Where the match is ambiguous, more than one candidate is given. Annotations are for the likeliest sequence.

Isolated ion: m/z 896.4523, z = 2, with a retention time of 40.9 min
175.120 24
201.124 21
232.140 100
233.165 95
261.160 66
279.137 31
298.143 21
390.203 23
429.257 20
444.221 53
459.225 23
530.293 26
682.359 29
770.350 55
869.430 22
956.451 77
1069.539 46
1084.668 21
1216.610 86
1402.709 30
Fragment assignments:
175.120 → y1+
232.140 → y2+
444.221 → y4+
770.350 → y6+
869.430 → y7+
956.451 → y8+
1069.539 → y9+
1216.610 → y10+
1402.709 → y12+
261.160 → b2+
390.203 → b3+
459.225 → b4-H2O+
233.165 → a2+
201.124 → internal LS
Ranked matches:
#1 FIESVFLSVYYPN[+0.9840]GR (confidence 99%)
Modifications: deamidation on N13
Calculated monoisotopic mass: 1790.8879 Da
Precursor error: +1.2 ppm
Bonds covered: 10 of 14
Residues the ladder does not order: F1-I2, S4-V5, P12-N13

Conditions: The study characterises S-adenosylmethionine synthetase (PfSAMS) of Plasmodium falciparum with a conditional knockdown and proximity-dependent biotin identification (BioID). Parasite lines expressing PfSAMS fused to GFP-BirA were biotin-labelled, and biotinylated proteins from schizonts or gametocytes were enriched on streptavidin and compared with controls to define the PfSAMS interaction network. Sample conditions: organism: Plasmodium falciparum; strain: NF54; extract: streptavidin pull-down of biotinylated proteins; method: nanoLC-MS/MS Orbitrap Exploris 480 DDA positive mode. The protein sample was treated with trypsin for digestion. Fragmentation mode: HCD.